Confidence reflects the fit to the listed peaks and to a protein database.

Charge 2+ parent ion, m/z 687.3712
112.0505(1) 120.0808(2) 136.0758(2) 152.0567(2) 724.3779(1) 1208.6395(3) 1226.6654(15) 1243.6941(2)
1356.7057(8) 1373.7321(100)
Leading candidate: RIYQYIQSRF
Probability: 0.60
Competing matches: other (0.40)
Precursor neutral mass: 1372.728 Da
Fragment ions:
1373.7321 → precursor+
1208.6395 → b9+
136.0758 → imm(Y)
120.0808 → imm(F)
724.3779 → b5+

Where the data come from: Organism: Homo sapiens. Recorded for this sample: material: primary tumor tissue (sigmoid colon); clinical group: colon adenocarcinoma; extract: HLA class I peptides (W6/32 immunoprecipitation). The spectra come from peptides that were not subjected to protease digestion. Note that the instrument was Orbitrap Ascend.